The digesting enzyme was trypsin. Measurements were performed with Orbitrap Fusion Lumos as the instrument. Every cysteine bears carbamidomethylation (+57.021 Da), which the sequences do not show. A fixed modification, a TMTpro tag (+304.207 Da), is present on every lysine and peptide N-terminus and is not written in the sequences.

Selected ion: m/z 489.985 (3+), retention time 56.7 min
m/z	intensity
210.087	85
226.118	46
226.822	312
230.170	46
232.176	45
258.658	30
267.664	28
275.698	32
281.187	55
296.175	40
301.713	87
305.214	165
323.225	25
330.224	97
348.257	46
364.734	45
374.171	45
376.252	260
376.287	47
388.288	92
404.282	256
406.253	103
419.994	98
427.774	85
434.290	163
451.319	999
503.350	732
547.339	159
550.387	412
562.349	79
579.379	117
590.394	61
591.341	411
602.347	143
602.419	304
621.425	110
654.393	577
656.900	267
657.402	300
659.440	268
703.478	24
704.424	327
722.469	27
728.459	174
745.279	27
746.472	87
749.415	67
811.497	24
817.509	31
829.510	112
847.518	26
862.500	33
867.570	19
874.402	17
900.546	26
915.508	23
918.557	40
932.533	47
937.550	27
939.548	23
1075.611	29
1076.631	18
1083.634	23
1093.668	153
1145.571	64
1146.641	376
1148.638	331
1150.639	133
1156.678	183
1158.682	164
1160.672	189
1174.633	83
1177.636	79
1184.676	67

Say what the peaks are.
451.319 y1 +K, 550.387 y2 +V, 275.698 y2^2+, 621.425 y3 +A, 722.469 y4 +T, 404.282 b1 +V, 503.350 b2 +V, 602.419 b3 +V, 659.440 b4 +G, 746.472 b5 +S, 847.518 b6 +T, 918.557 b7 +A, 434.290 y1-NH3, 728.459 b5-H2O, 829.510 b6-H2O, 900.546 b7-H2O, 376.287 a1, 305.214 whole tag

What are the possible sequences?
VVVGSTAVK, almost certain, 99%

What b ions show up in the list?
b1, b2, b3, b4, b5, b6 and b7.

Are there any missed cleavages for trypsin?
None.

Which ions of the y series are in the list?
y1, y2, y3 and y4.